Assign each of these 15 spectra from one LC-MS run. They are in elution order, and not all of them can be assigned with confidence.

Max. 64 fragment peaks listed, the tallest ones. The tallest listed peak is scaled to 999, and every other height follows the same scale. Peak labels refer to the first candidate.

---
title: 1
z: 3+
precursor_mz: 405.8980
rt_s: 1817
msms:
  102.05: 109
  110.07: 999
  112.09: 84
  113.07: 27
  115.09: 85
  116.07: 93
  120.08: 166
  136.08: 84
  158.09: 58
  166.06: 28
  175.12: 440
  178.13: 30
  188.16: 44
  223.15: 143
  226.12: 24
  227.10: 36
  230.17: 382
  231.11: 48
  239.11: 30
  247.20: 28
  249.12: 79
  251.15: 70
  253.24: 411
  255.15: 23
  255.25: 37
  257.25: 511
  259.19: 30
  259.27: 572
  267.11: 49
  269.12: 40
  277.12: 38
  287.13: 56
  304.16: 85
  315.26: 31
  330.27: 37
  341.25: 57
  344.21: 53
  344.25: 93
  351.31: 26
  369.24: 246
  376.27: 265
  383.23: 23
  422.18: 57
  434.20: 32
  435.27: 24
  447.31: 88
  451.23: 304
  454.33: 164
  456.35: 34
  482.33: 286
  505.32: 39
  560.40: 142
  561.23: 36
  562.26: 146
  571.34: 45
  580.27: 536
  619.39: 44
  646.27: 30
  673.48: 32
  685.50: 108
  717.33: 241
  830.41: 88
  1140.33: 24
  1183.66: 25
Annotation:
102.05	imm E
110.07	imm H
112.09	imm R-NH3
120.08	imm F
158.09	y1-NH3+
175.12	y1+
223.15	internal IH-CO
226.12	y3++
230.17	intact tag
239.11	internal HE-CO
249.12	internal EF-CO
251.15	internal IH
267.11	internal HE
277.12	internal EF
287.13	y2-NH3+
304.16	y2+
383.23	b4++
434.20	y3-NH3+
451.23	y3+
482.33	b2-NH3+
562.26	y4-H2O+
580.27	y4+
619.39	b3-NH3+
717.33	y5+
830.41	y6+
Peptide call: (+229.16)-RIHEFER
Probability: 99%
Calculated mass: 1214.6723 Da

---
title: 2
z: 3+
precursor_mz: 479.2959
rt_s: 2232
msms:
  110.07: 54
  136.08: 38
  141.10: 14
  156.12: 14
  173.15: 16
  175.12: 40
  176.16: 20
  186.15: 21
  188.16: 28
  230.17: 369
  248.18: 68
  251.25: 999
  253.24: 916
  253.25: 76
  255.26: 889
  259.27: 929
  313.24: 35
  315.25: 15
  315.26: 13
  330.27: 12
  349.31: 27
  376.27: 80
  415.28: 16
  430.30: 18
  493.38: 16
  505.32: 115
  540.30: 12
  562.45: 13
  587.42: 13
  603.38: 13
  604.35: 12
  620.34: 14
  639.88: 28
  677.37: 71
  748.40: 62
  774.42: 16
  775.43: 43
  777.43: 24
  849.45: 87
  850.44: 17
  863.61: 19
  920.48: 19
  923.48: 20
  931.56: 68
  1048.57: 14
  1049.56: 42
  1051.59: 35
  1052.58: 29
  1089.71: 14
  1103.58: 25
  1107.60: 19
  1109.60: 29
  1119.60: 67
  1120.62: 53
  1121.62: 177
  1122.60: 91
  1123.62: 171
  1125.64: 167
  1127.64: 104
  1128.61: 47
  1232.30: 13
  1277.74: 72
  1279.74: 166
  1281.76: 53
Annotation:
230.17	intact tag
376.27	y1+
505.32	y2+
587.42	b1+
620.34	y3+
677.37	y4+
748.40	y5+
849.45	y6+
931.56	b5+
Peptide call: (+229.16)-K(+229.16)TAGDEK(+229.16)
Probability: 90%
Calculated mass: 1434.8651 Da

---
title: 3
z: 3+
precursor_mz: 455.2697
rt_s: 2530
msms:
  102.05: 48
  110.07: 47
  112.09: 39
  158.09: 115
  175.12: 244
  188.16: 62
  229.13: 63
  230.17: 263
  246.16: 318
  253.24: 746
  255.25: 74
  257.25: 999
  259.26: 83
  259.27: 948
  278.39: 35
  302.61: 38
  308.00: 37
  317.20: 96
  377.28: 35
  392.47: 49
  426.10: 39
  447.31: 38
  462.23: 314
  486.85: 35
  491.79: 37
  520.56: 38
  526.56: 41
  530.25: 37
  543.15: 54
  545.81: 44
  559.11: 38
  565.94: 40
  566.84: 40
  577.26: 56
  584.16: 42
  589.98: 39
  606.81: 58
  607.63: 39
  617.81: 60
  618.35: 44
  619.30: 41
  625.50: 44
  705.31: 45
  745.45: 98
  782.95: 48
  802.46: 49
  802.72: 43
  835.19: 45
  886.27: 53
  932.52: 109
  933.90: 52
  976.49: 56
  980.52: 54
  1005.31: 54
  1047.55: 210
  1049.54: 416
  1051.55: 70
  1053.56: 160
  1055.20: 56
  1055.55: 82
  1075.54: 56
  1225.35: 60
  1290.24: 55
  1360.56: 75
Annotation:
102.05	imm E
112.09	imm R-NH3
158.09	y1-NH3+
175.12	y1+
229.13	y2-NH3+
230.17	intact tag
246.16	y2+
317.20	b1+
462.23	y4+
577.26	y5+
Peptide call: (+229.16)-SLK(+229.16)DSEAR
Probability: 98%
Calculated mass: 1362.7873 Da

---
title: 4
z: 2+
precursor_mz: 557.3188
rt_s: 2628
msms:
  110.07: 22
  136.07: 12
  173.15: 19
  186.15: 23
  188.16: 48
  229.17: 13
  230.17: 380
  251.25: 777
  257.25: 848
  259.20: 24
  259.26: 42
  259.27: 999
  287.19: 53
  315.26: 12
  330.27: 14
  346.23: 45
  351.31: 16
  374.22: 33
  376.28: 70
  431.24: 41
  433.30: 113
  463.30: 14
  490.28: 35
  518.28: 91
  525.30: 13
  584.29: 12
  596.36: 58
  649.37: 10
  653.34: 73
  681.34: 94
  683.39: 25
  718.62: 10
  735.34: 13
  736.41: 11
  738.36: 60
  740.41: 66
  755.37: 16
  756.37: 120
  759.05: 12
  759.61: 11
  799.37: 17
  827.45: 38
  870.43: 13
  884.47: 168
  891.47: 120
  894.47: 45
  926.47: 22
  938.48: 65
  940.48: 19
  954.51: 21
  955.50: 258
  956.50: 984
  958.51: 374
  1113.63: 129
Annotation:
136.07	imm Y
230.17	intact tag
259.20	a1+
287.19	b1+
346.23	a2+
374.22	b2+
376.28	y1+
431.24	b3+
433.30	y2+
490.28	a4+
518.28	b4+
596.36	y3+
653.34	a5+
681.34	b5+
683.39	y4+
738.36	b6+
740.41	y5+
827.45	y6+
1113.63	parent+
Peptide call: (+229.16)-GSGSYGK(+229.16)
Probability: 90%
Calculated mass: 1112.6232 Da

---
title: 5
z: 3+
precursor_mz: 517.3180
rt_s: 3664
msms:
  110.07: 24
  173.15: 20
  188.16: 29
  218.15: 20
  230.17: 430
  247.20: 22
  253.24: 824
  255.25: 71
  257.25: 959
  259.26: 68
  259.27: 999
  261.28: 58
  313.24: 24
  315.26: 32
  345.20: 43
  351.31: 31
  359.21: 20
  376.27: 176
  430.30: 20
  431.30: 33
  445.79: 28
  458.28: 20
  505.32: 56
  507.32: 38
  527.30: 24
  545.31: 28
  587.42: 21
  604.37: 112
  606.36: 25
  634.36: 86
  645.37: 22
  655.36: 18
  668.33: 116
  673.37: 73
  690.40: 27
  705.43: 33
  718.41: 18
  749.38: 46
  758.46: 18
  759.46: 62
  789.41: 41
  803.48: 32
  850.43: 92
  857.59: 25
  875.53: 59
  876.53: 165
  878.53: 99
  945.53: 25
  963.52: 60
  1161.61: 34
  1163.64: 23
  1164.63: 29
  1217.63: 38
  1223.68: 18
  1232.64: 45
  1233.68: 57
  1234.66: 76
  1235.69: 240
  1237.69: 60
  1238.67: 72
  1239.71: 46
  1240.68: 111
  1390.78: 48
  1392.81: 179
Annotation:
230.17	intact tag
376.27	y1+
505.32	y2+
587.42	b1+
634.36	y3+
749.38	y4+
850.43	y5+
963.52	y6+
Peptide call: (+229.16)-K(+229.16)ITDEEK(+229.16)
Probability: 45%
Next best: (+229.16)-K(+229.16)LTDEEK(+229.16) - 45%

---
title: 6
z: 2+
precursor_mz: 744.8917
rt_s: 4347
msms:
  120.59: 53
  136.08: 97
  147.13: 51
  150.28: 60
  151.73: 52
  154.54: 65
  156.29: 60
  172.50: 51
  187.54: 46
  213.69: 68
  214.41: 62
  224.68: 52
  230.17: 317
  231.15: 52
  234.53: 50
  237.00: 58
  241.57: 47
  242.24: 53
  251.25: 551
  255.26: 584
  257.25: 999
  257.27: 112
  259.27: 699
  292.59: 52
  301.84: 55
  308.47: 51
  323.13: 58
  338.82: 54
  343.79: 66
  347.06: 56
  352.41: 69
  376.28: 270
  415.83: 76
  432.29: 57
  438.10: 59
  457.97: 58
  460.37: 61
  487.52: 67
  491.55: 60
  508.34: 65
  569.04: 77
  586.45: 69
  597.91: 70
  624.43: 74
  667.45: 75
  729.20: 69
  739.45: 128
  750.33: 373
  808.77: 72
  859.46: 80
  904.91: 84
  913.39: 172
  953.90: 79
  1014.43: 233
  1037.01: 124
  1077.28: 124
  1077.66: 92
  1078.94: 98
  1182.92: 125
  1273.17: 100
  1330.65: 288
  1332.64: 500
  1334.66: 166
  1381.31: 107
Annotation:
136.08	imm Y
230.17	intact tag
376.28	y1+
739.45	y4+
750.33	b5+
913.39	b6+
1014.43	b7+
Peptide call: (+229.16)-GTC(+57.02)SDYTVK(+229.16)
Probability: 90%
Calculated mass: 1487.7696 Da

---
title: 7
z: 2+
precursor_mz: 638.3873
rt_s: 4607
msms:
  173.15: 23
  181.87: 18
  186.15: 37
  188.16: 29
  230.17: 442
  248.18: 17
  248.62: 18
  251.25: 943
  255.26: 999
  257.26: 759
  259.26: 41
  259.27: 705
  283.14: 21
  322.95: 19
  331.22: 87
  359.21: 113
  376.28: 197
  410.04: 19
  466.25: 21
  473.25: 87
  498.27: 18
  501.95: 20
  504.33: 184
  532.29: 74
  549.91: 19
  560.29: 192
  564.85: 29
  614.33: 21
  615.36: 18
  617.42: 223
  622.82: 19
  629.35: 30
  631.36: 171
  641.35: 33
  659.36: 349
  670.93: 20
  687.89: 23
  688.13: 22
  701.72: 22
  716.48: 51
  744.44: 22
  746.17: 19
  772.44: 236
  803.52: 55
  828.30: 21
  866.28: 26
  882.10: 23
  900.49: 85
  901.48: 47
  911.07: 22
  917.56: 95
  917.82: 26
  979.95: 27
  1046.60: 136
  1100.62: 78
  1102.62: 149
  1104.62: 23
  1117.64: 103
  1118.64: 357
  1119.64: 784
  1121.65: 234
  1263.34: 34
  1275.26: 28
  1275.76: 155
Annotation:
230.17	intact tag
331.22	a1+
359.21	b1+
376.28	y1+
473.25	b2+
504.33	y2+
532.29	a3+
560.29	b3+
617.42	y3+
631.36	a4+
641.35	b4-H2O+
659.36	b4+
716.48	y4+
744.44	a5+
772.44	b5+
803.52	y5+
900.49	b6+
917.56	y6+
1275.76	parent+
Peptide call: (+229.16)-ENSVLQK(+229.16)
Probability: 99%
Calculated mass: 1274.7600 Da

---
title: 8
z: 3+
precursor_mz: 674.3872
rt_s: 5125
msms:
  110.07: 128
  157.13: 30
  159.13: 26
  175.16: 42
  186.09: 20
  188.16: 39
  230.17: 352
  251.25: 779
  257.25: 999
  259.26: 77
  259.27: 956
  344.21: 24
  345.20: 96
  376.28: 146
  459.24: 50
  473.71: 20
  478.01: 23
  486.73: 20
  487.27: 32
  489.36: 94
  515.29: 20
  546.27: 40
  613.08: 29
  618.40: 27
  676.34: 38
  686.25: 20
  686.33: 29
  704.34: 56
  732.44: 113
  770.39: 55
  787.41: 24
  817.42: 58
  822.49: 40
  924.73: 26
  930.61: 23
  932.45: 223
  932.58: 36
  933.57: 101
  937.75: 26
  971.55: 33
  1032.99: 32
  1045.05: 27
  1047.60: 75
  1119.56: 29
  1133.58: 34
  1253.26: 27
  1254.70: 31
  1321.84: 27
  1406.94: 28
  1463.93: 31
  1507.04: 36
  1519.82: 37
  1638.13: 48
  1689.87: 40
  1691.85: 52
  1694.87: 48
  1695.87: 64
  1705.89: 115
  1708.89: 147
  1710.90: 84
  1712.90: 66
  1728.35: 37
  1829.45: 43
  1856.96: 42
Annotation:
230.17	intact tag
345.20	b1+
376.28	y1+
459.24	b2+
489.36	y2+
546.27	b3+
618.40	y3+
676.34	a5+
686.33	b5-H2O+
704.34	b5+
732.44	y4+
817.42	b6+
932.45	b7+
Peptide call: (+229.16)-DNSGTIDK(+229.16)NELK(+229.16)
Probability: 99%
Calculated mass: 2020.1409 Da

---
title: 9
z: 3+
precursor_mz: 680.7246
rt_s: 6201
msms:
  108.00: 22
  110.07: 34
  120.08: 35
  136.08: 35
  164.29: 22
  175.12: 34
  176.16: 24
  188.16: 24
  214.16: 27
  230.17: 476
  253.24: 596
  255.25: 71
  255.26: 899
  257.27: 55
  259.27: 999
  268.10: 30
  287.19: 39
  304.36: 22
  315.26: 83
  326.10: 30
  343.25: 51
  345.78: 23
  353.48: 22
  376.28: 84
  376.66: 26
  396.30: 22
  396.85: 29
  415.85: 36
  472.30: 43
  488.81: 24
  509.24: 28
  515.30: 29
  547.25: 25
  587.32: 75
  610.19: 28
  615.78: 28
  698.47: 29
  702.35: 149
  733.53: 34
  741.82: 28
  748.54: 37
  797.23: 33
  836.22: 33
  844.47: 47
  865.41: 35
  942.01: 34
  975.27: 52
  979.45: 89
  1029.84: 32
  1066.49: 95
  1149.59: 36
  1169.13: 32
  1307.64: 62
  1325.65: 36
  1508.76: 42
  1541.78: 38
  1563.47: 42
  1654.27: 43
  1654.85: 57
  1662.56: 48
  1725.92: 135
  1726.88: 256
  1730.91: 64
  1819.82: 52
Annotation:
136.08	imm Y
230.17	intact tag
315.26	a1+
343.25	b1+
376.28	y1+
472.30	b2+
587.32	b3+
702.35	b4+
733.53	y2+
865.41	b5+
979.45	b6+
1066.49	b7+
1307.64	b9+
Peptide call: (+229.16)-IEDDYNSLQK(+229.16)K(+229.16)
Probability: 90%
Calculated mass: 2039.1508 Da

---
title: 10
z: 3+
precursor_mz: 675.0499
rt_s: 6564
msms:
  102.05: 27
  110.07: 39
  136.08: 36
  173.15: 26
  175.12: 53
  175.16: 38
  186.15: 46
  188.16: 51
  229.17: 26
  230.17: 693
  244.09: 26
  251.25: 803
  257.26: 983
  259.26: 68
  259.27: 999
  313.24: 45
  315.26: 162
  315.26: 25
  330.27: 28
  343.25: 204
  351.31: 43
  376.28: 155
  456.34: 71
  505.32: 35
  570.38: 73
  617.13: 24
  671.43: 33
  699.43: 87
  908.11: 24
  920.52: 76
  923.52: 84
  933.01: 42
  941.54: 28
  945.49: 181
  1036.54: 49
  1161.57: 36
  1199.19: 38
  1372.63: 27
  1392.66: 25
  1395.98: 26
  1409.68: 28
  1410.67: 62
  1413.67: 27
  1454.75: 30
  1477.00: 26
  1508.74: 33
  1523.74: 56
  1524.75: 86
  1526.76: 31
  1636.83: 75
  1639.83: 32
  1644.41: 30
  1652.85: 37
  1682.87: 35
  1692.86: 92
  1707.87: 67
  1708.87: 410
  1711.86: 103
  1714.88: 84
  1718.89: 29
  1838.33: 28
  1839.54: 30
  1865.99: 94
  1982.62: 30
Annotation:
102.05	imm E
230.17	intact tag
315.26	a1+
343.25	b1+
376.28	y1+
456.34	b2+
505.32	y2+
570.38	b3+
671.43	a4+
699.43	b4+
945.49	b6+
1161.57	b8+
Peptide call: (+229.16)-LLNEMDSEK(+229.16)EK(+229.16)
Probability: 90%
Calculated mass: 2022.1276 Da

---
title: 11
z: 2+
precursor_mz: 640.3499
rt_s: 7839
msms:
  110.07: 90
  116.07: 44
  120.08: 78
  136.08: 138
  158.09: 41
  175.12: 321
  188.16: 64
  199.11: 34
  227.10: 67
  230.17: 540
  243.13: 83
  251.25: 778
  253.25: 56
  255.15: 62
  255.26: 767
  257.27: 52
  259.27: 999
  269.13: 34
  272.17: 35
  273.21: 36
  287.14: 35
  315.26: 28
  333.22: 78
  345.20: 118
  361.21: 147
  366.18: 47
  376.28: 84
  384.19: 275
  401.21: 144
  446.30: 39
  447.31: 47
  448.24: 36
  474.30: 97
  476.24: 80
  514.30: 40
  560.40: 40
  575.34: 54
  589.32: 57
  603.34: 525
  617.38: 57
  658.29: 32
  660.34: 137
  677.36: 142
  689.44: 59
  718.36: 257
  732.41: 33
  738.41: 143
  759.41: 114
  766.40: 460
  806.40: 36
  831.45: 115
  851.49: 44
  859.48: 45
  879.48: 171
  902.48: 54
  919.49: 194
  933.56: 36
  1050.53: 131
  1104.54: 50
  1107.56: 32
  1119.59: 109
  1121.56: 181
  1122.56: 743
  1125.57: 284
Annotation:
136.08	imm Y
158.09	y1-NH3+
175.12	y1+
230.17	intact tag
287.14	y2-NH3+
333.22	a1+
361.21	b1+
384.19	y3-NH3+
401.21	y3+
446.30	a2+
474.30	b2+
514.30	y4+
575.34	a3+
603.34	b3+
660.34	y5-NH3+
677.36	y5+
738.41	a4+
766.40	b4+
806.40	y6+
851.49	a5+
879.48	b5+
919.49	y7+
Peptide call: (+229.16)-MLEYLPER
Probability: 99%
Calculated mass: 1278.6845 Da

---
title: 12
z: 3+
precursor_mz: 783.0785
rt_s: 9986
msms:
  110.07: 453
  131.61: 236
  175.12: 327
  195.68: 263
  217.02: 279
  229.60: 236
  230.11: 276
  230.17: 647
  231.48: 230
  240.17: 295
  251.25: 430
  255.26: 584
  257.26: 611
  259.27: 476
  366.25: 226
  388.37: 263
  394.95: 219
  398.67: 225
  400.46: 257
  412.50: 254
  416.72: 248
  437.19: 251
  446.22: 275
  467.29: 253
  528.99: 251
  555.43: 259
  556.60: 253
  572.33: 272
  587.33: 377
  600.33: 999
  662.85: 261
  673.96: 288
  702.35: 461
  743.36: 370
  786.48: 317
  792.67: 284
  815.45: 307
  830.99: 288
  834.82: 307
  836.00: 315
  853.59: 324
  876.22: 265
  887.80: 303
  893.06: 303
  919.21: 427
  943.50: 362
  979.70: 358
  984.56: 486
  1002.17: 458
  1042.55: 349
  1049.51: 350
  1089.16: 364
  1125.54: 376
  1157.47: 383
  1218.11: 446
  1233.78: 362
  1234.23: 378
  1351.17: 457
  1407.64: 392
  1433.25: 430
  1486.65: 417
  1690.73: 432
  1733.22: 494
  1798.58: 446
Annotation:
175.12	y1+
230.17	intact tag
572.33	a3+
587.33	y5+
600.33	b3+
702.35	y6+
943.50	b6+
1042.55	y9+
Peptide call: (+229.16)-QNQIETQYANLLDLGNQR
Probability: 90%
Calculated mass: 2346.2131 Da

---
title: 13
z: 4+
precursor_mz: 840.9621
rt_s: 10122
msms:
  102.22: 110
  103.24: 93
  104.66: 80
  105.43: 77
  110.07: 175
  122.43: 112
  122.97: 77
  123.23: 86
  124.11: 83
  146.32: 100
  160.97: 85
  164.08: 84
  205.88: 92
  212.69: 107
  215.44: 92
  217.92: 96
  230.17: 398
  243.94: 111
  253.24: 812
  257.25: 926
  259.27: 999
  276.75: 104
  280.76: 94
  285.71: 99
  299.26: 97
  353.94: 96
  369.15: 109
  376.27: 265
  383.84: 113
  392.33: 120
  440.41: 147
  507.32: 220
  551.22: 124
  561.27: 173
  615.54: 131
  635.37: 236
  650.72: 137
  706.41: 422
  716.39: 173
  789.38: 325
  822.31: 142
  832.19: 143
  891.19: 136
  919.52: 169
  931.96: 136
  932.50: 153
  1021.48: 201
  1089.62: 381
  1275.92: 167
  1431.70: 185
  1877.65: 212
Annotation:
230.17	intact tag
376.27	y1+
507.32	y2+
561.27	b3+
635.37	y3+
706.41	y4+
789.38	b5+
919.52	y6+
1089.62	y8+
Peptide call: (+229.16)-TDDEVVAREEEAIK(+229.16)LDGLNVAQMK(+229.16)
Probability: 90%
Calculated mass: 3359.8215 Da

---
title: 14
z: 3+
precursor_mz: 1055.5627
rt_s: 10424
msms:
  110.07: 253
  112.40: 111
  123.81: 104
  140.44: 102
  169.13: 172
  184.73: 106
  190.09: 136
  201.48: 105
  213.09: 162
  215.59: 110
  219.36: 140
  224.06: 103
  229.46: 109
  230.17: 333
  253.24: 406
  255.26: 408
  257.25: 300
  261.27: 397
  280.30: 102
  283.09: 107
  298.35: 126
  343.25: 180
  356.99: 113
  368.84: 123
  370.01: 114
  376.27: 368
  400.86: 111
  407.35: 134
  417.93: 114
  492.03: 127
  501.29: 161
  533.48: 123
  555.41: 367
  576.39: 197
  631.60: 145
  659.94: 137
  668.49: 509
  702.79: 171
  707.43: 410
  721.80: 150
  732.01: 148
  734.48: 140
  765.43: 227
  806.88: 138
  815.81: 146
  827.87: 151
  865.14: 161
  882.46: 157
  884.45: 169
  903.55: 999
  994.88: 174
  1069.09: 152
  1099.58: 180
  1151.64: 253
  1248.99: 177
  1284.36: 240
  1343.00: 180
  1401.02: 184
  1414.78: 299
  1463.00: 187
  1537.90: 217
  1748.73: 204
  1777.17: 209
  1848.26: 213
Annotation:
110.07	imm H
230.17	intact tag
343.25	b1+
376.27	y1+
555.41	b3+
576.39	y3+
668.49	b4+
707.43	y4+
903.55	y6+
Peptide call: (+229.16)-LVILHEEAEDGNAMPDLGQPVMTVK(+229.16)
Probability: 90%
Calculated mass: 3163.6663 Da

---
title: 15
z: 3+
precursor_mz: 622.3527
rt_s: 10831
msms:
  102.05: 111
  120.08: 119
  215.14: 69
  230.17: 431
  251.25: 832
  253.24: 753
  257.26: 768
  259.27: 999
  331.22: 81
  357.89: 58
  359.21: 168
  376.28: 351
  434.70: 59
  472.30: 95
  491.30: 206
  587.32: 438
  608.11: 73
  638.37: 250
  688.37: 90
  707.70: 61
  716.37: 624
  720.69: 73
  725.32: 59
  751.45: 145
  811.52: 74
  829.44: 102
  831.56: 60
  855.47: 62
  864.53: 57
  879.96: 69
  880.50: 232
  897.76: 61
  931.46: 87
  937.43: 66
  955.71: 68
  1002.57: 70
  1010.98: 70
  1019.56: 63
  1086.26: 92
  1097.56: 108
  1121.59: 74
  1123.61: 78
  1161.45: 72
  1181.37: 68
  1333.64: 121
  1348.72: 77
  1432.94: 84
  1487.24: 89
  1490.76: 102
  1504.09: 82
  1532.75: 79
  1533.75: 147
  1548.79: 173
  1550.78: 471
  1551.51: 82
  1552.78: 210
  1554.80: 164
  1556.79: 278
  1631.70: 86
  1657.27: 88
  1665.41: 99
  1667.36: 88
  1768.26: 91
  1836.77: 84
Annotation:
102.05	imm E
120.08	imm F
230.17	intact tag
331.22	a1+
359.21	b1+
376.28	y1+
472.30	b2+
491.30	y2+
587.32	b3+
638.37	y3+
688.37	y9-H2O++
716.37	b4+
751.45	y4+
829.44	b5+
880.50	y5+
1097.56	b7-NH3+
Peptide call: (+229.16)-ELDELRELFDK(+229.16)
Probability: 99%
Calculated mass: 1864.0348 Da

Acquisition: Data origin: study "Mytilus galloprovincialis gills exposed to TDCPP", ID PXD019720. Organism: Mytilus galloprovincialis. Recorded for this sample: run type: fraction series; material: gills; mixed conditions: control, solvent control (acetone) and TDCPP 10 µg/L at 7 and 28 days; extract: high pH reversed-phase peptide fraction; fraction: fraction 4. Enzyme: trypsin. Run on LTQ Orbitrap Elite.